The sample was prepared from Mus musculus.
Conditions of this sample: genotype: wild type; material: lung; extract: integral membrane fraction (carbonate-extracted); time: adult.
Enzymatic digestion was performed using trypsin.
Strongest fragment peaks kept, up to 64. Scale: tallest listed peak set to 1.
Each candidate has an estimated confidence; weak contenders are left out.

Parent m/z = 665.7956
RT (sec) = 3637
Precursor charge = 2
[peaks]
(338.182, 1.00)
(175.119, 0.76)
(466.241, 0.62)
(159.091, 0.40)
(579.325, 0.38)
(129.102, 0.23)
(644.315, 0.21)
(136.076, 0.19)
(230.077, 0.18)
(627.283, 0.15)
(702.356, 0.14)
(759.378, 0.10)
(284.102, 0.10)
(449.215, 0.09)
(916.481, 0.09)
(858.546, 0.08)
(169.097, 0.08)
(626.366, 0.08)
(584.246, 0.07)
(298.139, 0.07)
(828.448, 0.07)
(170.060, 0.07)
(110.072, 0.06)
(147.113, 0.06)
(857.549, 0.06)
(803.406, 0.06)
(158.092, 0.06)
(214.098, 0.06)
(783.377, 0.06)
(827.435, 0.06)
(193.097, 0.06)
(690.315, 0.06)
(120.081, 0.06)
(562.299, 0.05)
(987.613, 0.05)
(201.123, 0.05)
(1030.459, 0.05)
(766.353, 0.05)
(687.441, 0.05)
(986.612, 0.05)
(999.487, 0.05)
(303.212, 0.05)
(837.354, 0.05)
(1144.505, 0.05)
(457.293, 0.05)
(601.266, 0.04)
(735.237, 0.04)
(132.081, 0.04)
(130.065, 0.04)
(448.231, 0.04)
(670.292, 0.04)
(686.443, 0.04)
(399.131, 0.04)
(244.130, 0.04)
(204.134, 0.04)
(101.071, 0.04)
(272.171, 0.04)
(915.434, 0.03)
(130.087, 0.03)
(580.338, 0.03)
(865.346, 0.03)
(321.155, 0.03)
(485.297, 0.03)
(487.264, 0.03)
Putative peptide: WNDKGC(triox)LQYR, probability 0.90
Mods: trioxidation on C6; Chemical formula: C56H83N17O19S; Theoretical neutral mass: 1329.5772 Da; Precursor error: -0.4 ppm; Matched intensity: 62%; Bond coverage: 8 of 9; Source protein: Pulmonary surfactant-associated protein A (Sftpa1, P35242); Residues: 233-242; Neutral mass: 1329.577 Da
Peak labels: 338.182: y2, 175.119: y1, 466.241: y3, 159.091: immonium W, 579.325: y4, 136.076: immonium Y, 230.077: int. ND, 284.102: b2-NH3, 449.215: y3-NH3, 584.246: b5-NH3, 158.092: y1-NH3, 562.299: y4-NH3, 1030.459: y8, 837.354: a7, 1144.505: y9, 601.266: b5, 735.237: b6-NH3, 448.231: y3-H2O, 399.131: b3-NH3, 244.130: int. DK, 101.071: immonium Q, 915.434: y7, 865.346: b7, 321.155: y2-NH3